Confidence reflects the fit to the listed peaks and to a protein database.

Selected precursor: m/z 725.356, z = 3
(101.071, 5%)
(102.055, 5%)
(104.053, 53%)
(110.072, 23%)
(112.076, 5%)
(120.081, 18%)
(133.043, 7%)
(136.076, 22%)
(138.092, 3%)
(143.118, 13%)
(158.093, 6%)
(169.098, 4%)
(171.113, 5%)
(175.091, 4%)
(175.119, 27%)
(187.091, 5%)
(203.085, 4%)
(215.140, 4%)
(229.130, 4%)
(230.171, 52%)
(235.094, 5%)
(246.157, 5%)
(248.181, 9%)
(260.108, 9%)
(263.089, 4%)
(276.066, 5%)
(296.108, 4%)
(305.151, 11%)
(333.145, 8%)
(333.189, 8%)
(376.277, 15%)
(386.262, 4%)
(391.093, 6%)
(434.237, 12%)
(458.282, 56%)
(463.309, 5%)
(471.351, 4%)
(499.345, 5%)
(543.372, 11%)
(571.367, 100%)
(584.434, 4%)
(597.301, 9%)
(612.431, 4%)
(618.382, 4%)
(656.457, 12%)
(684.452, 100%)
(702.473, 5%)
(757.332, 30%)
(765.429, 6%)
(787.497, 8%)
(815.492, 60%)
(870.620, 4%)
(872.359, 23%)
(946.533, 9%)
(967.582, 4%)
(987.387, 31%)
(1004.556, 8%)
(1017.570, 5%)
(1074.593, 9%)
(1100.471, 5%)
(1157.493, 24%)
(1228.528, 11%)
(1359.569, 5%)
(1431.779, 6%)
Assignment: (+229.16)-K(+100.02)LLMMAGIDDC(+57.02)YTSAR [good, 90%]
Chemical formula: C89[13C]4H153N22[15N]O30S3; Calculated monoisotopic mass: 2173.0420 Da; Intensity explained: 81%; Cleavages seen: 15 of 15; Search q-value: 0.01; From protein: Small ribosomal subunit protein uS5 (RPS2, P15880); Residues: 212-227; Species: Homo sapiens; Measured neutral mass: 2173.046 Da; Residues whose order the peaks leave open: none
Annotation: 104.053 Imm-M, 133.043 Imm-C(cam), 136.076 Imm-Y, 143.118 int(GI-CO), 158.093 y1-NH3, 171.113 int(GI), 175.091 int(MA-CO), 175.119 y1, 203.085 int(MA), 229.130 y2-NH3, 230.171 tag ion, 235.094 int(MM-CO), 246.157 y2, 260.108 int(MAG), 263.089 int(MM), 276.066 int(DC(+57.02)), 333.189 y3, 391.093 int(DDC(+57.02)), 434.237 y4, 458.282 b1, 543.372 a2, 571.367 b2, 597.301 y5, 656.457 a3, 684.452 b3, 757.332 y6, 787.497 a4, 815.492 b4, 872.359 y7, 946.533 b5, 987.387 y8, 1017.570 b6, 1074.593 b7, 1100.471 y9, 1157.493 y10, 1228.528 y11, 1359.569 y12

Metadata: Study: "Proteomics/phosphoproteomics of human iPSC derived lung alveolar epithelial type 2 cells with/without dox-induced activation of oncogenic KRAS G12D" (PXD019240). Derived from Homo sapiens. Experimental condition: strain: iPSC line with NKX2-1 GFP and SFTPC tdTomato reporters; material: iPSC-derived alveolar epithelial type 2 cells; genotype: doxycycline-inducible KRAS G12D in AAVS1; extract: whole proteome; tmt mix: doxycycline vs vehicle. The digestion used trypsin. Instrument of acquisition: Q Exactive HF-X. Multiply charged fragments may be listed at their singly charged m/z, since the data were charge-deconvoluted.